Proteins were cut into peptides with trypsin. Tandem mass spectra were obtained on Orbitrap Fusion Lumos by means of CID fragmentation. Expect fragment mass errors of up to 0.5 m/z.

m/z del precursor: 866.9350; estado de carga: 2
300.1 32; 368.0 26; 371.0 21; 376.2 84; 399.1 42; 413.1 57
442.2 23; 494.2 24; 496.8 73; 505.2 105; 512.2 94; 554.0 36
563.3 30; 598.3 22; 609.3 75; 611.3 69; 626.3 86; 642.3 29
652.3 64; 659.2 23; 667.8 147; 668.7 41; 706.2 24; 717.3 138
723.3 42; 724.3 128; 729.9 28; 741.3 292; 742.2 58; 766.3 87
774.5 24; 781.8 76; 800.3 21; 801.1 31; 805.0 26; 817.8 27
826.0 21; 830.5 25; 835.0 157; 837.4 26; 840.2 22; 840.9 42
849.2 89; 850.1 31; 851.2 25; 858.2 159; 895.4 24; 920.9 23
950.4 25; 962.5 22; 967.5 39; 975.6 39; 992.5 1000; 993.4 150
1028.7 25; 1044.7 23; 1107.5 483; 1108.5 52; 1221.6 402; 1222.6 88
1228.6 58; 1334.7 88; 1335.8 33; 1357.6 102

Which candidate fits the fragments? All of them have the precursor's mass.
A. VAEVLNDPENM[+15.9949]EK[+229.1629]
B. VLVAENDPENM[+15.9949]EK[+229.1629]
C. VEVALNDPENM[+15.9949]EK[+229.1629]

The peptide is VAEVLNDPENM[+15.9949]EK[+229.1629] (A). Match counts for b and y ions: 24 for A, 18 for B and 21 for C.

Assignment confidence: very high
Fragment annotation:
376.2,y(1)
505.2,y(2)
652.3,y(3)
766.3,y(4)
895.4,y(5)
992.5,y(6)
496.8,y(6)^2
1107.5,y(7)
1221.6,y(8)
611.3,y(8)^2
1334.7,y(9)
667.8,y(9)^2
717.3,y(10)^2
781.8,y(11)^2
300.1,b(3)
399.1,b(4)
512.2,b(5)
626.3,b(6)
741.3,b(7)
967.5,b(9)
1228.6,b(11)
1357.6,b(12)
494.2,b(5)-H2O
609.3,b(6)-NH3
723.3,b(7)-H2O
724.3,b(7)-NH3
950.4,b(9)-NH3
858.2,parent-H2O^2
742.2,b(7) M+1
993.4,y(6) M+1
1108.5,y(7) M+1
1222.6,y(8) M+1
1335.8,y(9) M+1